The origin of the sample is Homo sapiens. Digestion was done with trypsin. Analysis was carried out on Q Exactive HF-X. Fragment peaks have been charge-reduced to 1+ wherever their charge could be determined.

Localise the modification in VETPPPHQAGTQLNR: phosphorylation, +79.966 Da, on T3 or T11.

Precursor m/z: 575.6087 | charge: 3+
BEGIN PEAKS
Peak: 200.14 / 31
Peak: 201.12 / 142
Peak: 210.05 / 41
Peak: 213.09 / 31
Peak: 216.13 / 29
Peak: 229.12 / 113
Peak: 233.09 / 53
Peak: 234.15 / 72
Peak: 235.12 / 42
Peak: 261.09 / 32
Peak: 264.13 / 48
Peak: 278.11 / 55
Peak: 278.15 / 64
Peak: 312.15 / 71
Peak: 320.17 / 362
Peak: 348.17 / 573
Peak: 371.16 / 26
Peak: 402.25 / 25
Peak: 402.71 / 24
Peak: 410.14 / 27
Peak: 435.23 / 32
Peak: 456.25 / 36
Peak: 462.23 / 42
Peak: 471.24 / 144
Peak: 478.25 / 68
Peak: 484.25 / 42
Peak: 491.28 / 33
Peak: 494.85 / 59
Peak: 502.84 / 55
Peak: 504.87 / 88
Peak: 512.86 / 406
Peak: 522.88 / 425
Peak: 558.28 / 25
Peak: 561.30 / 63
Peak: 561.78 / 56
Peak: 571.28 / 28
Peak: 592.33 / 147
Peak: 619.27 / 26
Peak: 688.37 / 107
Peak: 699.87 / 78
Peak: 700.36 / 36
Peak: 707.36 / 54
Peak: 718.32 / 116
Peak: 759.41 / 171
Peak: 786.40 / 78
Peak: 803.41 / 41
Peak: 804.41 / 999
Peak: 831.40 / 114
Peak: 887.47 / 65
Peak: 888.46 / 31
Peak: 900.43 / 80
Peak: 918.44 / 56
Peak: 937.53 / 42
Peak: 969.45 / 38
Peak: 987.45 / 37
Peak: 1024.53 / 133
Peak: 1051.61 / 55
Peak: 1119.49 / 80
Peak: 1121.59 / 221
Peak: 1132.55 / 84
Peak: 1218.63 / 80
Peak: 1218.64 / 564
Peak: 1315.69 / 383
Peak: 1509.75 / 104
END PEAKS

VET[+79.9663]PPPHQAGTQLNR, with T3 as the site. Placement on T3 fits y10 at 1121.59, y11 at 1218.64 and y12 at 1315.69; placement on T11 does not.

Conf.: 99%
Labelled peaks:
201.12  a2
229.12  b2
312.15  b3-H3PO4
402.25  y3
410.14  b3
435.23  y8-H2O 2+
561.30  y10 2+
688.37  y6
699.87  y13-H3PO4 2+
759.41  y7
887.47  y8
1024.53  y9
1121.59  y10
1218.64  y11
1315.69  y12